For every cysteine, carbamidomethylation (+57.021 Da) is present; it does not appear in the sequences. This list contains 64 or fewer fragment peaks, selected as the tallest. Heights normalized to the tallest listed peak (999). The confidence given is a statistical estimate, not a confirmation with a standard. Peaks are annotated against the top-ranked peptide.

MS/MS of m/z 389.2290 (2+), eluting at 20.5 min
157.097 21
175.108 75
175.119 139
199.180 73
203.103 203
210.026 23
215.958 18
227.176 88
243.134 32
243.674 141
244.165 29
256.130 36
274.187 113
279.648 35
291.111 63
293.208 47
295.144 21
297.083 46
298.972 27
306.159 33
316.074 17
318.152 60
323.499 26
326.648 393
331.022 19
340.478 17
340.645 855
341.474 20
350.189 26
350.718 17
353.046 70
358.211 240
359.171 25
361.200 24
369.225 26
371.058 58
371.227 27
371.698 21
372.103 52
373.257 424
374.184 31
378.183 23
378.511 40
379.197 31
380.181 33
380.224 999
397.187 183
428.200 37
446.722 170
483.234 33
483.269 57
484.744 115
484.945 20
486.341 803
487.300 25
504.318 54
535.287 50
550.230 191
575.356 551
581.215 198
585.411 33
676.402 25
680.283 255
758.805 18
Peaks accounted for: 244.165 -> y2 +PK | 504.318 -> y4 +IF | 575.356 -> y5 +A | 676.402 -> y6 +T | 203.103 -> b2 +TT | 256.130 -> b3-H2O | 175.108 -> a2 | 380.224 -> precursor-H2O++ | 358.211 -> int. IFP
Ranking: {"TTAIFPK": "highly likely, 90%"}
Modified residues: none
Formula: C37H60N8O10
Monoisotopic mass: 776.4432 Da
Mass error: +0.3 ppm
Backbone bonds with an ion: 4 of 6
Residues whose order the peaks leave open: I4-F5, P6-K7

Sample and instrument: The biological source of the sample is Staphylococcus aureus. Sample conditions: strain: USA300 JE2; material: cells; medium: tryptic soy agar with 100 mM MgCl2; time: 24 h growth; extract: streptavidin enrichment of probe-labelled proteins. The protease used was trypsin. Instrument: LTQ Orbitrap; fragmentation: CID.